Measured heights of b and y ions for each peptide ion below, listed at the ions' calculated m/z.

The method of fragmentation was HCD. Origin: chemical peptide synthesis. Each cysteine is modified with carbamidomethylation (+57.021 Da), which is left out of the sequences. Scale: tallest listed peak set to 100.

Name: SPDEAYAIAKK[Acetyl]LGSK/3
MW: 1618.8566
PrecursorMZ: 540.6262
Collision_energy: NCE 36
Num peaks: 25
147.113 17 y(1)
185.092 31 b(2)
234.145 11 y(2)
291.166 18 y(3)
300.119 11 b(3)
351.729 8 y(6)²⁺
387.248 16 y(7)²⁺
404.250 26 y(4)
429.162 3 b(4)
443.790 12 y(8)²⁺
479.308 19 y(9)²⁺
500.199 10 b(5)
560.840 22 y(10)²⁺
574.356 47 y(5)
596.358 31 y(11)²⁺
660.880 25 y(12)²⁺
702.451 39 y(6)
718.393 58 y(13)²⁺
734.299 6 b(7)
766.920 5 y(14)²⁺
773.488 100 y(7)
886.572 50 y(8)
957.609 46 y(9)
1120.672 16 y(10)
1191.710 7 y(11)

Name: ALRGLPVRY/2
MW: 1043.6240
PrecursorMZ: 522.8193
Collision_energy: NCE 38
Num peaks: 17
182.081 44 y(1)
185.128 17 b(2)
304.698 52 b(6)²⁺
324.197 5 y(5)²⁺
338.182 11 y(2)
341.230 20 b(3)
398.251 10 b(4)
430.759 11 y(7)²⁺
432.282 34 b(8)²⁺
437.251 4 y(3)
487.301 6 y(8)²⁺
511.335 86 b(5)
534.303 83 y(4)
608.388 5 b(6)
647.388 12 y(5)
704.409 100 y(6)
707.456 60 b(7)

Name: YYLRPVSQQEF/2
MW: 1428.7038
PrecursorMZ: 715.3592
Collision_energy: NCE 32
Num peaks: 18
166.086 71 y(1)
295.129 6 y(2)
327.134 52 b(2)
423.187 10 y(3)
504.269 21 b(8)²⁺
568.298 20 b(9)²⁺
596.319 79 b(4)
632.820 11 b(10)²⁺
693.372 6 b(5)
792.440 75 b(6)
834.399 10 y(7)
879.472 50 b(7)
990.500 22 y(8)
1007.531 100 b(8)
1103.584 33 y(9)
1135.589 49 b(9)
1264.632 14 b(10)
1266.648 5 y(10)

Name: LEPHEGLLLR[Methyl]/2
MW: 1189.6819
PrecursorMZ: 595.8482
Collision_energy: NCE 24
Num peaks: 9
243.134 4 b(2)
426.259 3 y(7)²⁺
474.785 100 y(8)²⁺
539.306 2 y(9)²⁺
585.408 3 y(5)
606.288 1 b(5)
714.451 4 y(6)
851.510 1 y(7)
948.562 6 y(8)

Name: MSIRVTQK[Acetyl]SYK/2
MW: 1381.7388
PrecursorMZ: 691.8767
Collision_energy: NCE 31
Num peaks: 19
147.113 75 y(1)
219.080 9 b(2)
310.176 82 y(2)
397.208 51 y(3)
488.265 23 b(4)
493.776 41 b(8)²⁺
537.292 17 b(9)²⁺
567.314 19 y(4)
582.840 9 y(9)²⁺
587.333 8 b(5)
626.356 7 y(10)²⁺
688.381 22 b(6)
796.420 19 y(6)
816.440 49 b(7)
895.488 18 y(7)
986.545 55 b(8)
1073.577 100 b(9)
1164.674 5 y(9)
1236.641 67 b(10)

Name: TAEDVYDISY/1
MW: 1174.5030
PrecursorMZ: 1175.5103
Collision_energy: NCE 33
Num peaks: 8
173.092 46 b(2)
269.113 10 y(2)
302.135 27 b(3)
382.197 3 y(3)
417.162 100 b(4)
516.230 41 b(5)
679.293 7 b(6)
794.320 14 b(7)

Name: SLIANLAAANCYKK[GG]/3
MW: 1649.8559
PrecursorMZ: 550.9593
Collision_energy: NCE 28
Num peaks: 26
201.123 100 b(2)
261.156 25 y(1)
314.207 34 b(3)
356.676 4 y(4)²⁺
385.245 10 b(4)
389.251 22 y(2)
413.697 11 y(5)²⁺
449.216 14 y(6)²⁺
484.735 16 y(7)²⁺
499.287 9 b(5)
520.253 24 y(8)²⁺
552.314 30 y(3)
576.795 21 y(9)²⁺
612.372 12 b(6)
633.817 24 y(10)²⁺
669.335 55 y(11)²⁺
683.409 4 b(7)
712.345 36 y(4)
725.877 64 y(12)²⁺
754.446 4 b(8)
826.388 62 y(5)
897.425 67 y(6)
968.462 92 y(7)
1039.499 66 y(8)
1152.583 11 y(9)
1266.626 3 y(10)

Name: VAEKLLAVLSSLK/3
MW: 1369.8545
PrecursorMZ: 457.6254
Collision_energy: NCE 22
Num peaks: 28
147.113 4 y(1)
171.113 21 b(2)
260.197 2 y(2)
274.176 17 y(5)²⁺
300.155 1 b(3)
323.710 16 y(6)²⁺
327.713 5 b(6)²⁺
347.229 6 y(3)
359.229 4 y(7)²⁺
363.231 14 b(7)²⁺
412.766 12 b(8)²⁺
415.771 1 y(8)²⁺
428.250 2 b(4)
434.261 57 y(4)
469.308 5 b(9)²⁺
512.824 1 b(10)²⁺
536.360 7 y(10)²⁺
541.334 6 b(5)
547.345 84 y(5)
600.882 50 y(11)²⁺
636.400 100 y(12)²⁺
646.413 30 y(6)
654.419 13 b(6)
717.451 21 y(7)
725.456 60 b(7)
824.524 30 b(8)
830.535 5 y(8)
943.619 5 y(9)

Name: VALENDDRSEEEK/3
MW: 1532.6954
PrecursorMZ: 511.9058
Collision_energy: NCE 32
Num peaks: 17
147.113 26 y(1)
171.113 33 b(2)
276.155 13 y(2)
284.197 2 b(3)
389.190 2 y(6)²⁺
405.198 5 y(3)
446.704 14 y(7)²⁺
504.217 2 y(8)²⁺
561.239 24 y(9)²⁺
625.760 52 y(10)²⁺
682.302 100 y(11)²⁺
717.821 86 y(12)²⁺
777.374 5 y(6)
892.401 6 y(7)
1007.428 5 y(8)
1121.471 11 y(9)
1250.513 6 y(10)

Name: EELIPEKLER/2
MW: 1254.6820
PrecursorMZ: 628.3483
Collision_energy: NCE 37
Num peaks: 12
175.119 8 y(1)
259.092 50 b(2)
304.162 1 y(2)
372.177 18 b(3)
386.222 14 y(6)²⁺
417.246 3 y(3)
442.764 1 y(7)²⁺
545.341 12 y(4)
674.383 5 y(5)
771.436 100 y(6)
884.520 10 y(7)
997.604 7 y(8)

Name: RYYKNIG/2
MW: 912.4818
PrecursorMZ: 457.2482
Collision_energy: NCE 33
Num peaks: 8
189.123 23 y(2)
306.169 6 b(4)²⁺
320.172 6 b(2)
363.190 44 b(5)²⁺
419.732 15 b(6)²⁺
483.235 36 b(3)
611.330 100 b(4)
725.373 70 b(5)